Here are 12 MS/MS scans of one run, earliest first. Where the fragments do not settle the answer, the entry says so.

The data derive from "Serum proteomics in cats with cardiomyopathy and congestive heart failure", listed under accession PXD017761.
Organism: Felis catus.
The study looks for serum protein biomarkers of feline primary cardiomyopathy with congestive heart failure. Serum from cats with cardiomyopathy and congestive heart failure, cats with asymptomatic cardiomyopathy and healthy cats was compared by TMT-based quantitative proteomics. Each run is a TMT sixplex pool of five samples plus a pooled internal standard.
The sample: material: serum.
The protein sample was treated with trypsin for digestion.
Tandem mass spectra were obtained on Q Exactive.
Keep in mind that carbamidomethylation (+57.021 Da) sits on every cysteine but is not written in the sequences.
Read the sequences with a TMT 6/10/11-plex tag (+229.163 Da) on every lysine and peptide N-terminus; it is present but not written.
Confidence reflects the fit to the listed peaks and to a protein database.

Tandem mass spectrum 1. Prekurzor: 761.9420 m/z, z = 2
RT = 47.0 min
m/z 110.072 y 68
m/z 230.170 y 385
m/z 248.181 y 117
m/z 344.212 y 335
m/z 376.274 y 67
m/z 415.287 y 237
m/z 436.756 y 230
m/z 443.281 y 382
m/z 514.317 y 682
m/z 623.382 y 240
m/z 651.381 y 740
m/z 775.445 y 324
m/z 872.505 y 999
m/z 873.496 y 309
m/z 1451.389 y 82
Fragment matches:
376.274 y(1) +K
775.445 y(5)
872.505 y(6) +P
436.756 y(6)^2
344.212 b(1) +N
443.281 b(2) +V
514.317 b(3) +A
651.381 b(4) +H
415.287 a(2)
623.382 a(4)
110.072 immonium H
230.170 intact tag
Peptide call: NVAHPPSNTK 0.99
Mods: only the fixed ones | Cleavages seen: 6 of 9 | Neutral mass: 1521.869 Da

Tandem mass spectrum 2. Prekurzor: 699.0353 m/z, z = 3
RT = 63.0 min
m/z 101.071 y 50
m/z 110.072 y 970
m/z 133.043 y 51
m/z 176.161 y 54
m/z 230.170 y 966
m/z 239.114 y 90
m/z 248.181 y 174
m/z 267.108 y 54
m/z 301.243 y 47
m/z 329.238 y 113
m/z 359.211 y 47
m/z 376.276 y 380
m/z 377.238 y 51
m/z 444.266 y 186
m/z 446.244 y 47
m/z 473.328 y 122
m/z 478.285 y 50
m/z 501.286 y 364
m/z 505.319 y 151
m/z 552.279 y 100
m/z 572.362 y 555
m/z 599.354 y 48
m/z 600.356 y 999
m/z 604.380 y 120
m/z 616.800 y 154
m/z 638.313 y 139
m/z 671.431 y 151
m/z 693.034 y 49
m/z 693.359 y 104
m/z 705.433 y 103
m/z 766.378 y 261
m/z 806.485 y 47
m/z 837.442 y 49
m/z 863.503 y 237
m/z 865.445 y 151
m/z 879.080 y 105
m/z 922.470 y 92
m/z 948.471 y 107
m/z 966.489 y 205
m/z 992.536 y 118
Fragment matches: none
Peptide call: not identified
Neutral mass: 2094.084 Da

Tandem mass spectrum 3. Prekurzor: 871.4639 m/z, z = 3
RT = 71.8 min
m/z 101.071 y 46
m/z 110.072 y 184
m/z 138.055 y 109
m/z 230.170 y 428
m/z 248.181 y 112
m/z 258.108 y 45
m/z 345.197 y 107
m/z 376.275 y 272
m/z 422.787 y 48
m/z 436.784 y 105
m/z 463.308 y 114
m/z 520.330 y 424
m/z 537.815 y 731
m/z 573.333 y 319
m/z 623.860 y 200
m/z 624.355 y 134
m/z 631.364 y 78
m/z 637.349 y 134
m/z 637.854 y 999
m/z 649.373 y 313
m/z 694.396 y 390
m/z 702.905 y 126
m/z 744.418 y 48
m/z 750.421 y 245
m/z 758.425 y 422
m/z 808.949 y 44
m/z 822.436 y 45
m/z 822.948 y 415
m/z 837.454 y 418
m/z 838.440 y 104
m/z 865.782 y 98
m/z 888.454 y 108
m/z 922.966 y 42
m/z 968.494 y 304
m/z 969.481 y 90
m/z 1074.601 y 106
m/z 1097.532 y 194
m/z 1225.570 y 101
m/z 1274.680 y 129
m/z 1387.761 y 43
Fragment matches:
376.275 y(1) +K
463.308 y(2) +S
520.330 y(3) +G
649.373 y(4) +E
750.421 y(5) +T
837.454 y(6) +S
968.494 y(7) +M
1097.532 y(8) +E
345.197 b(1) +D
436.784 b(4)^2 +KAV
537.815 b(6)^2 +SD
573.333 b(7)^2 +A
637.854 b(8)^2 +E
694.396 b(9)^2 +L
758.425 b(10)^2 +Q
822.948 b(11)^2 +E
631.364 y(4)-18
922.966 b(13)-18^2
865.782 p-17^3
258.108 internal QE
101.071 immonium Q
230.170 intact tag
Peptide call: DKAVSDAELQEMSTEGSK 0.99
Mods: only the fixed ones | Cleavages seen: 14 of 17 | Neutral mass: 2611.370 Da

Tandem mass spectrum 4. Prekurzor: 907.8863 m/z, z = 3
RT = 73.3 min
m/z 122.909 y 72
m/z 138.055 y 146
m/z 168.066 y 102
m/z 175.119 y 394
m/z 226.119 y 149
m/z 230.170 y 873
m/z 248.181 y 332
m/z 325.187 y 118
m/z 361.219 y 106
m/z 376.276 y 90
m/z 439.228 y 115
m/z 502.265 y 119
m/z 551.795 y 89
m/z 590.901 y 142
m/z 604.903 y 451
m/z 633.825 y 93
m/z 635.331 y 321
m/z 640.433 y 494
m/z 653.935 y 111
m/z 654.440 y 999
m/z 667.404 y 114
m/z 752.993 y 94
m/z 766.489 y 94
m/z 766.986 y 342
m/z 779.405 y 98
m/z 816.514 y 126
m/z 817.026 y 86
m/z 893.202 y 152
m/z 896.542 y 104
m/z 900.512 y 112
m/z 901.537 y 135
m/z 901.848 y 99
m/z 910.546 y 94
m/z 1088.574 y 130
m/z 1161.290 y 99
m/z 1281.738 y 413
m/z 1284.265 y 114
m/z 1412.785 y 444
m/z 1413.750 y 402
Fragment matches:
175.119 y(1) +R
361.219 y(3) +VS
900.512 y(8)
1088.574 y(10) +ST
1412.785 y(13) +PQV
604.903 b(4)^2
654.440 b(5)^2 +V
766.986 b(7)^2 +PQ
816.514 b(8)^2 +V
901.537 p-17^3
325.187 internal VPQ
230.170 intact tag
Peptide call: YTKKVPQVSTPTLVEVSR picked at isotope +2 0.90
Mods: only the fixed ones | Cleavages seen: 7 of 17 | Neutral mass: 2720.637 Da (M+2 peak)

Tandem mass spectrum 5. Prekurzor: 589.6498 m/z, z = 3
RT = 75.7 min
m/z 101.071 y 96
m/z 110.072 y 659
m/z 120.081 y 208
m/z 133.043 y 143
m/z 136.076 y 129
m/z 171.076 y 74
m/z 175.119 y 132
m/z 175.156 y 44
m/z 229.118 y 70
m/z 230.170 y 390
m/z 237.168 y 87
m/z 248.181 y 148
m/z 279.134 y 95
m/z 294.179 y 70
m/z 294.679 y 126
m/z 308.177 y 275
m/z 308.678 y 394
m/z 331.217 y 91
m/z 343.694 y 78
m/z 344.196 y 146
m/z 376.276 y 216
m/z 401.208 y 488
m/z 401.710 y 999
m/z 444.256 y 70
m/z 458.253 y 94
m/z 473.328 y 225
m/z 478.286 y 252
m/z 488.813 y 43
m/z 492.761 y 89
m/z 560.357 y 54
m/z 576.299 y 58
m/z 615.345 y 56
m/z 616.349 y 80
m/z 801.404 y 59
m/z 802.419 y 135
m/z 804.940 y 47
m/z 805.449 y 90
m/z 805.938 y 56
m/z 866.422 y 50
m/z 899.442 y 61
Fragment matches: none
Peptide call: unidentified
Neutral mass: 1765.928 Da

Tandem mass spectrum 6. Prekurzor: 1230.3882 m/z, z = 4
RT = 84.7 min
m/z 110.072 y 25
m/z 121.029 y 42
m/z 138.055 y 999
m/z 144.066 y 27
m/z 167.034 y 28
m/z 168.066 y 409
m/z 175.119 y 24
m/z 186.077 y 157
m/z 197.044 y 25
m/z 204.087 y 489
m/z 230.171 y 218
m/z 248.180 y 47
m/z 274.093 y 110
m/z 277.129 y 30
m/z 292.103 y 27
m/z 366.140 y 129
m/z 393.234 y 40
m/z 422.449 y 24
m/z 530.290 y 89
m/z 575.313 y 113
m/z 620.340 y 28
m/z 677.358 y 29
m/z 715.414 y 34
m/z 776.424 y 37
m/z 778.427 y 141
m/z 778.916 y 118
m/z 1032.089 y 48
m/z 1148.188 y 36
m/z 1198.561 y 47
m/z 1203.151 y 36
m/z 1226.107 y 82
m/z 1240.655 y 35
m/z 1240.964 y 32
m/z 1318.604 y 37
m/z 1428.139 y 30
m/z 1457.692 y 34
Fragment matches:
175.119 y(1) +R
575.313 y(5)
1198.561 y(12)
778.427 y(13)^2 +K
393.234 b(1) +Y
530.290 b(2) +H
677.358 b(3) +F
776.424 b(4) +V
1032.089 b(14)^2
110.072 immonium H
230.171 intact tag
Peptide call: YHFVTPLTSMVVTKPEDNEDQTAIADKPGEGPADTEVAR picked at isotope +2 0.50 / YHFVTPLTSMVVTKPEDN[+0.9840]EDQTAIADKPGEGPADTEVAR picked at isotope +1 0.10
Neutral mass: 4917.524 Da (M+2 peak)

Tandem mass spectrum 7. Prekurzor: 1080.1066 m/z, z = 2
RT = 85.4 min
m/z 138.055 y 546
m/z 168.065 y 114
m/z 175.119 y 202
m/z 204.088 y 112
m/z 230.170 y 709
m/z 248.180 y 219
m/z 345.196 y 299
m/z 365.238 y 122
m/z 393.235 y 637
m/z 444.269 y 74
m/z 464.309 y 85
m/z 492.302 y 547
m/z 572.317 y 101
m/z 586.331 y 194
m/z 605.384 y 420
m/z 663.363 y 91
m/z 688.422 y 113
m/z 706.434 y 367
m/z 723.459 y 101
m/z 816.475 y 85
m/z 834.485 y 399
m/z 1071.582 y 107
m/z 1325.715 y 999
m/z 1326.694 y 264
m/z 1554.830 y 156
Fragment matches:
175.119 y(1) +R
1325.715 y(13)
663.363 y(13)^2
1554.830 y(15) +TQ
393.235 b(1) +Y
492.302 b(2) +V
605.384 b(3) +L
706.434 b(4) +T
834.485 b(5) +Q
688.422 b(4)-18
816.475 b(5)-18
365.238 a(1)
464.309 a(2)
1071.582 p-17^2
230.170 intact tag
Peptide call: YVLTQPPSVSVNLGQTAR 0.90
Mods: only the fixed ones | Cleavages seen: 6 of 17 | Neutral mass: 2158.199 Da

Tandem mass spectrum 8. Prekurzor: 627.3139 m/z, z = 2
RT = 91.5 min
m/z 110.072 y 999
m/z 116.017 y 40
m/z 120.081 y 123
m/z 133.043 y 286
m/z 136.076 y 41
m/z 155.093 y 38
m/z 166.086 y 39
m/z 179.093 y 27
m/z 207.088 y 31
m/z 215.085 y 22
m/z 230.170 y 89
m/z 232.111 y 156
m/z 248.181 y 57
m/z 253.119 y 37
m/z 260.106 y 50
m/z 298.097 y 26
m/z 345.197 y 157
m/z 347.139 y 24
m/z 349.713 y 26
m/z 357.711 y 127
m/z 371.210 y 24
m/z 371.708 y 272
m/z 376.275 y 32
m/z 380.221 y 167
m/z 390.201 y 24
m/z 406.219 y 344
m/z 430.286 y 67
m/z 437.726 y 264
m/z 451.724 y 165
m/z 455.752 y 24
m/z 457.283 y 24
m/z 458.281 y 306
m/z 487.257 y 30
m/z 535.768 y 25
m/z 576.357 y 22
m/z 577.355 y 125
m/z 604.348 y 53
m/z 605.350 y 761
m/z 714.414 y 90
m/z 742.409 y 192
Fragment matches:
166.086 y(1) +F
253.119 y(2) +S
345.197 b(1) +D
458.281 b(2) +L
605.350 b(3) +F
742.409 b(4) +H
371.708 b(4)^2
451.724 b(5)^2 +C
535.768 b(7)-18^2
430.286 a(2)
577.355 a(3)
714.414 a(4)
232.111 internal CV-28
260.106 internal CV
298.097 internal HC
347.139 internal CVS
110.072 immonium H
120.081 immonium F
133.043 immonium C(cam)
230.170 intact tag
Peptide call: DLFHCVSF 0.99
Mods: only the fixed ones | Cleavages seen: 7 of 7 | Neutral mass: 1252.613 Da

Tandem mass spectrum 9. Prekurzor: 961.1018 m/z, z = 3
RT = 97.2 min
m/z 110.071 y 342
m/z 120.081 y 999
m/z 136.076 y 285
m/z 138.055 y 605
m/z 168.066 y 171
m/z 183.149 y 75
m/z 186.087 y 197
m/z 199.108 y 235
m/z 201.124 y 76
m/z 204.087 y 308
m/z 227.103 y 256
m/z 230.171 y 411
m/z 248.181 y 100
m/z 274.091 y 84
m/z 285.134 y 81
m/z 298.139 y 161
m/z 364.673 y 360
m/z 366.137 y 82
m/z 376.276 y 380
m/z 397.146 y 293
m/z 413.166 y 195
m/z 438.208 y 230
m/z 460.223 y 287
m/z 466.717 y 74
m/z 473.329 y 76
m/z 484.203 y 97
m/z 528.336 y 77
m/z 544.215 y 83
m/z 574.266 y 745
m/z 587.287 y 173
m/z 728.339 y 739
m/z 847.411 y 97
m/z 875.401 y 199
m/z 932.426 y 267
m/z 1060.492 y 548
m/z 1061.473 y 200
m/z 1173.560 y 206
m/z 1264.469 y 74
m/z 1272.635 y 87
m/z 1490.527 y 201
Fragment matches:
460.223 b(2) +DD
574.266 b(3) +N
728.339 b(5) +PG
875.401 b(6) +F
932.426 b(7) +G
1060.492 b(8) +Q
1173.560 b(9) +L
1272.635 b(10) +V
397.146 y(3)-18
544.215 y(4)-18
1264.469 y(11)-18
847.411 a(6)
186.087 internal GQ
199.108 internal TP
201.124 internal VT
227.103 internal PE
298.139 internal PEA
413.166 internal PEAD
484.203 internal PEADA
110.071 immonium H
120.081 immonium F
230.171 intact tag
Peptide call: DDNPGFGQLVTPEADAMCTAFH[+15.9949]EN 0.50 / DDNPGFGQLVTPEADAM[+15.9949]CTAFHEN 0.35
Neutral mass: 2880.284 Da

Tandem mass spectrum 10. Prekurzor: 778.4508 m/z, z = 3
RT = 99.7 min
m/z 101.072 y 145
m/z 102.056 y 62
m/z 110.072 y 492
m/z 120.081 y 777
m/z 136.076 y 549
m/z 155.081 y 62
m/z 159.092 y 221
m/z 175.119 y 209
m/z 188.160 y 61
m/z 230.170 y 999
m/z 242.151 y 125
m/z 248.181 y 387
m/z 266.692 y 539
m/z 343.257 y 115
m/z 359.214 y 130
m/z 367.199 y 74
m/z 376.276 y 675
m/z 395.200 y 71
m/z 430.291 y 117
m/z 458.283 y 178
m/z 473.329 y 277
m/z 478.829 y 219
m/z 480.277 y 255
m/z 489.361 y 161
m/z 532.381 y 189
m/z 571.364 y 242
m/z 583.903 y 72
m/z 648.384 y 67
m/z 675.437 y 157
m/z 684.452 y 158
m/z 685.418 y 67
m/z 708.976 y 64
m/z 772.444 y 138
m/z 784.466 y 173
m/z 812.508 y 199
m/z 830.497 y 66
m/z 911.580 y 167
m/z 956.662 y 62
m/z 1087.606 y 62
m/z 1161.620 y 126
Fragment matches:
175.119 y(1) +R
532.381 y(2) +K
266.692 y(2)^2
480.277 y(7)^2
1161.620 y(9) +SD
359.214 b(1) +E
458.283 b(2) +V
571.364 b(3) +L
684.452 b(4) +L
812.508 b(5) +Q
911.580 b(6) +V
430.291 a(2)
772.444 p-17^3
155.081 internal PG
242.151 internal LQ
101.072 immonium Q
102.056 immonium E
120.081 immonium F
230.170 intact tag
Peptide call: EVLLQVFLSDASPGDKR picked at isotope +1 0.99
Mods: only the fixed ones | Cleavages seen: 10 of 16 | Neutral mass: 2332.331 Da (M+1 peak)

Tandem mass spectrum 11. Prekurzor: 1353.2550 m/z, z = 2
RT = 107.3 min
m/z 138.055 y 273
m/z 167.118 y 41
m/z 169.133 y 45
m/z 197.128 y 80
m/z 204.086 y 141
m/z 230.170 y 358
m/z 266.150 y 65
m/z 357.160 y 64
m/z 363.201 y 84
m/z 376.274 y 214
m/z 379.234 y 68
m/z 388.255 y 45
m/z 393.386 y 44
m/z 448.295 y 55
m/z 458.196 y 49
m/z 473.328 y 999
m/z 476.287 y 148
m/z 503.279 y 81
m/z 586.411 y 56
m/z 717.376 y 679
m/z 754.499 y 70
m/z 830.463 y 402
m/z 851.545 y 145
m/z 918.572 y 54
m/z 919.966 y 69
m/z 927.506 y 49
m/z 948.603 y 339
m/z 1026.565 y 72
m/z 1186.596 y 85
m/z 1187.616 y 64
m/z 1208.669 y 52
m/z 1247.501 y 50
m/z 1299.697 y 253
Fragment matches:
376.274 y(1) +K
473.328 y(2) +P
586.411 y(3) +I
754.499 y(5) +PA
851.545 y(6) +P
948.603 y(7) +P
503.279 b(2) +WS
717.376 b(4) +VD
830.463 b(5) +L
927.506 b(6) +P
1026.565 b(7) +V
1186.596 b(8) +C
1299.697 b(9) +L
388.255 a(1)
169.133 internal PV-28
197.128 internal PV
266.150 internal PPA
357.160 internal PVC
363.201 internal PPPA
379.234 internal PPAI
476.287 internal PPPAI
230.170 intact tag
Peptide call: WSVDLPVCLPVTCPPPAIPK picked at isotope +1 0.99
Mods: only the fixed ones | Cleavages seen: 13 of 19 | Neutral mass: 2704.495 Da (M+1 peak)

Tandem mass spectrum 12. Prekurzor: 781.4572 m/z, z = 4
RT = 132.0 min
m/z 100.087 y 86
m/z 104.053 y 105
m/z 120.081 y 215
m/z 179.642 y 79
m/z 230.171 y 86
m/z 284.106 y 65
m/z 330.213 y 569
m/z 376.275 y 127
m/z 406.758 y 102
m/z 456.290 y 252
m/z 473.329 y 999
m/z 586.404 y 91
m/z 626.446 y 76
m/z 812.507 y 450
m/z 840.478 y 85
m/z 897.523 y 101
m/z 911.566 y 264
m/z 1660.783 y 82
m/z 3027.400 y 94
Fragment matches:
376.275 y(1) +K
473.329 y(2) +P
586.404 y(3) +L
840.478 y(13)^2
626.446 b(4)
812.507 b(6) +GE
911.566 b(7) +V
104.053 immonium M
230.171 intact tag
Peptide call: GLLIGEVMSTVLSQEGIDILTHLPK picked at isotope +1 0.90
Mods: only the fixed ones | Cleavages seen: 7 of 24 | Neutral mass: 3121.800 Da (M+1 peak)